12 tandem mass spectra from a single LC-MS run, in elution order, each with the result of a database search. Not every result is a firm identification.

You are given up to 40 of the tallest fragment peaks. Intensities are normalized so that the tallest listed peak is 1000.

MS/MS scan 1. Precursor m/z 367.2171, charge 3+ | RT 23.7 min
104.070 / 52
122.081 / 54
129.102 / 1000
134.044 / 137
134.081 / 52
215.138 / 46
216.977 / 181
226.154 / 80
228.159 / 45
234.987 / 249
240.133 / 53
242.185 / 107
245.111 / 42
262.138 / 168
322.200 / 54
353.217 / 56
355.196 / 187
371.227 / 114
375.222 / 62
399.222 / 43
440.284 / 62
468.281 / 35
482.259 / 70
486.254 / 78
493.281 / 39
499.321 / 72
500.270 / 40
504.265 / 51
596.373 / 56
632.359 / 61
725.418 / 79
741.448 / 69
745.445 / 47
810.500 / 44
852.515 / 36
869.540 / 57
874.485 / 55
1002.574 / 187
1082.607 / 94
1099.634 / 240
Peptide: unidentified

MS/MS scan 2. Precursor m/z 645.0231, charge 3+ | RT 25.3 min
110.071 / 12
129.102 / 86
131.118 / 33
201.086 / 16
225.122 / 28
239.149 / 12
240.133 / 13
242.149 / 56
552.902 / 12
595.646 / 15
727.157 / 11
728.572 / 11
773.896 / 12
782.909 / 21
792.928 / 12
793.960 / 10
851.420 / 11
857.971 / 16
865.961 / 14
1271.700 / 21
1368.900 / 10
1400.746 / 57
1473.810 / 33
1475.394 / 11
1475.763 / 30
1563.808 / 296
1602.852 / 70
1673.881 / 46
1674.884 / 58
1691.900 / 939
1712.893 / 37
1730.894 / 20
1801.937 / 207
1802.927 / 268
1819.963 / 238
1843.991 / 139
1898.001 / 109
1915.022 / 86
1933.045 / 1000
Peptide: IQKYELQKARKAQEEA
Match confidence: 0.90
What each peak is: 201.086: y2-H2O | 225.122: b2-NH3 | 242.149: b2 | 773.896: y13-NH3^2 | 857.971: b14^2 | 1271.700: y11 | 1400.746: y12 | 1563.808: y13 | 1673.881: y14-H2O | 1674.884: y14-NH3 | 1691.900: y14 | 1801.937: y15-H2O | 1802.927: y15-NH3 | 1819.963: y15 | 1843.991: b15 | 1933.045: prec

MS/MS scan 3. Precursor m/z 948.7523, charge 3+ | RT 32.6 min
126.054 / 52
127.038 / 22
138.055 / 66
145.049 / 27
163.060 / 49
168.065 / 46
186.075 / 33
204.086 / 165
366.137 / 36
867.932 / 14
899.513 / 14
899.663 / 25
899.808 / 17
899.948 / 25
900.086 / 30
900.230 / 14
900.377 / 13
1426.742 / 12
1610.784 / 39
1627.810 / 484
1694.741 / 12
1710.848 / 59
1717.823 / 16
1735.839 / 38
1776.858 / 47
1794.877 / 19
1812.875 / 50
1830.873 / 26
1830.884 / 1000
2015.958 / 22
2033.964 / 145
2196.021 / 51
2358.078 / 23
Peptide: unknown

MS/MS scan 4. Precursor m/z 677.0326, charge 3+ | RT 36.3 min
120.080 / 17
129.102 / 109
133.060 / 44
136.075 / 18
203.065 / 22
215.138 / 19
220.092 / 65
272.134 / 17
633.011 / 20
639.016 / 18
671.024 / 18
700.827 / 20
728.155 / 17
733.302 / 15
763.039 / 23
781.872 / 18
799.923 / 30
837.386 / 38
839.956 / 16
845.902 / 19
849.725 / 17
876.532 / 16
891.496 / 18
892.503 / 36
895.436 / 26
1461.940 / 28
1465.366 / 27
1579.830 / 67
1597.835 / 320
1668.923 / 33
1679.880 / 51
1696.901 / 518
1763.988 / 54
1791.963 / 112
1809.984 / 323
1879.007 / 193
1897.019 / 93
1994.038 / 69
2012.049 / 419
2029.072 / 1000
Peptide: DRRDKLERATNIEVLSN
Match confidence: 0.90
What each peak is: 133.060: y1 | 203.065: y2-NH3 | 220.092: y2 | 272.134: b2 | 671.024: prec-H2O^3 | 839.956: b14-H2O^2 | 1579.830: b13-H2O | 1597.835: b13 | 1679.880: b14-NH3 | 1696.901: b14 | 1791.963: b15-H2O | 1809.984: b15 | 1879.007: b16-H2O | 1897.019: b16 | 2029.072: prec

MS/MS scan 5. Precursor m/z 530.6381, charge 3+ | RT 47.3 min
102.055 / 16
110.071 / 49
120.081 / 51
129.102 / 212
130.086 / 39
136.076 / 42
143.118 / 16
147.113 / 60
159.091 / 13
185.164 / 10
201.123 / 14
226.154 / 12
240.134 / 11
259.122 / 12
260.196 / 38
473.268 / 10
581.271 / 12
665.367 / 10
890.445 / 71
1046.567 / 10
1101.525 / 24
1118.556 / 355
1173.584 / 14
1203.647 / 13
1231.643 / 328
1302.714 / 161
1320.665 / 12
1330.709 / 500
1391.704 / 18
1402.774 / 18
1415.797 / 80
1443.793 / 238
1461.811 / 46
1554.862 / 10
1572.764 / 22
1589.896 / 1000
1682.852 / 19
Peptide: GLRYREDLDLVLK
Match confidence: 0.90
What each peak is: 102.055: immonium E | 129.102: y1-H2O | 130.086: y1-NH3 | 136.076: immonium Y | 143.118: a2 | 147.113: y1 | 260.196: y2 | 890.445: b7 | 1101.525: b9-NH3 | 1118.556: b9 | 1203.647: a10 | 1231.643: b10 | 1302.714: a11 | 1330.709: b11 | 1402.774: y11-NH3 | 1415.797: a12 | 1443.793: b12 | 1589.896: prec

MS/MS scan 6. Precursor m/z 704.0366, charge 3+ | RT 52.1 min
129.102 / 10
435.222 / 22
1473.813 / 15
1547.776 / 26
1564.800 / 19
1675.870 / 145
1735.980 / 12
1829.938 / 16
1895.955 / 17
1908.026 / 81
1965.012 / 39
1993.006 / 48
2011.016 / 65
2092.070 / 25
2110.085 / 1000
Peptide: not identified

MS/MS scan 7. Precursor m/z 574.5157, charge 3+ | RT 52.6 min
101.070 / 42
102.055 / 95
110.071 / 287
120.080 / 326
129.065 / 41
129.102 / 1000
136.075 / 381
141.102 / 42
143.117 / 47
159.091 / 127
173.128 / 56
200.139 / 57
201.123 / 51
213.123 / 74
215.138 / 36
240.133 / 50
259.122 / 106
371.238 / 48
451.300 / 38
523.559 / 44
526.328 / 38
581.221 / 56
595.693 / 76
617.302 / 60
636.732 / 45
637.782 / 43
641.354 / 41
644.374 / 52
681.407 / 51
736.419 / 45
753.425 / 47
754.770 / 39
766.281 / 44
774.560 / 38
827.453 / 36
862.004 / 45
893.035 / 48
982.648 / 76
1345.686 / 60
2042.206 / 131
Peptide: unidentified

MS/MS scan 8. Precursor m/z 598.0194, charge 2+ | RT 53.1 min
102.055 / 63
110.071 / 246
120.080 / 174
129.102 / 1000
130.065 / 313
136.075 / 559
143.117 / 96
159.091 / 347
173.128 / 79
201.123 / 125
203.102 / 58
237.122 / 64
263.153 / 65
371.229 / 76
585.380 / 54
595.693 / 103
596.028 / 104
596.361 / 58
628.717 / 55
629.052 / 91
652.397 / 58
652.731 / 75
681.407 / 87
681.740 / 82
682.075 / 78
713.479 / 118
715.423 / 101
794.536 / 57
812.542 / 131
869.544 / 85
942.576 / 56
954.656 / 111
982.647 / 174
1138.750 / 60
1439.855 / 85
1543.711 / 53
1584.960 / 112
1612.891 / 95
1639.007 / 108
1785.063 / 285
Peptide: no reliable match

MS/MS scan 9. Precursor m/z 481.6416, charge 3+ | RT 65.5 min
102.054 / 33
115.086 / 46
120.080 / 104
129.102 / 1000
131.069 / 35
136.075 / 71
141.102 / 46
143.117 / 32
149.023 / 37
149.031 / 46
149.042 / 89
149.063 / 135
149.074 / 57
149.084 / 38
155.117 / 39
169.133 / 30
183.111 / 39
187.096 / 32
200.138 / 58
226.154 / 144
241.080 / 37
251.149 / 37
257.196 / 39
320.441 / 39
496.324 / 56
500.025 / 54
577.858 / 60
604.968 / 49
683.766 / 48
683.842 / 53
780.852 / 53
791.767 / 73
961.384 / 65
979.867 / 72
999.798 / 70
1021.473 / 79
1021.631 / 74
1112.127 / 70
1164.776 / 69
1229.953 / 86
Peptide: unidentified

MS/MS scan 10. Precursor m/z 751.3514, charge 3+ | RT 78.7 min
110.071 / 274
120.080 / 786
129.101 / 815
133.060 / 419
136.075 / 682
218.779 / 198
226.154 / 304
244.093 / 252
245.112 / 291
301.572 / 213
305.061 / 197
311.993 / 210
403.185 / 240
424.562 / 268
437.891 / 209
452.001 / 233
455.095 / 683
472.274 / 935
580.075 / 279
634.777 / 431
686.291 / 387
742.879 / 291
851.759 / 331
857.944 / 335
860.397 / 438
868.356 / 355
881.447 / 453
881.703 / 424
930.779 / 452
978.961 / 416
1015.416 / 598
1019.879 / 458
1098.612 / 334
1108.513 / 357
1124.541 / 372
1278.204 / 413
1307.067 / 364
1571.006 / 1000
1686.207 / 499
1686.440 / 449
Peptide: NEKDMYSFLQDMGLKAFTN
Match confidence: 0.90
What each peak is: 120.080: immonium F | 133.060: y1 | 136.075: immonium Y | 244.093: b2 | 686.291: b11^2 | 868.356: b7 | 881.447: y8 | 1015.416: b8 | 1124.541: y10

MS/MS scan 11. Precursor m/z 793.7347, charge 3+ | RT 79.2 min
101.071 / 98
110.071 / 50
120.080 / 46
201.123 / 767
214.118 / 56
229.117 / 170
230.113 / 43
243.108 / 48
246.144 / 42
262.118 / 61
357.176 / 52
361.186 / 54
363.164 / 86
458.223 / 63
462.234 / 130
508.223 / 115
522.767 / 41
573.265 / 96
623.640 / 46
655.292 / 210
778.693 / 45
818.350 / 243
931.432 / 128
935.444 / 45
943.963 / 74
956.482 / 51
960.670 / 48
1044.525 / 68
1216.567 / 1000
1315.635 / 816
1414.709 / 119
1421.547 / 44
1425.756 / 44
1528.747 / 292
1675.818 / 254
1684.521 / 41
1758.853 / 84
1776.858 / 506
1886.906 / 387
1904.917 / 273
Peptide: no confident match

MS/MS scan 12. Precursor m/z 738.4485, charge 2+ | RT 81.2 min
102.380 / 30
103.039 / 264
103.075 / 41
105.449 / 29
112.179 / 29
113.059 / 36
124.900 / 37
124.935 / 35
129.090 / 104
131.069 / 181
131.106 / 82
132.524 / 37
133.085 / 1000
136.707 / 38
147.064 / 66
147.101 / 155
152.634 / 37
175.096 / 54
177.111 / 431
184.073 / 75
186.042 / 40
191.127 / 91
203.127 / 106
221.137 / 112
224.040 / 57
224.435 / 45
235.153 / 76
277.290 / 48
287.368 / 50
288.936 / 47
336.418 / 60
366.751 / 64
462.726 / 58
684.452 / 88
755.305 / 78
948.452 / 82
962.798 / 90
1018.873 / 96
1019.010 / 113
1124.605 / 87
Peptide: unknown

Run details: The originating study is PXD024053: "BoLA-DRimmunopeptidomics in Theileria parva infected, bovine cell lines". Sampled organism(s): Bos taurus. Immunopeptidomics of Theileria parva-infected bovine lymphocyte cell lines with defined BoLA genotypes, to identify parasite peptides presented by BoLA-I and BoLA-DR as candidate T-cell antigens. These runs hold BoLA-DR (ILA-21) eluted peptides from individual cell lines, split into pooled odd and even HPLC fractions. There was no protease digestion in this experiment.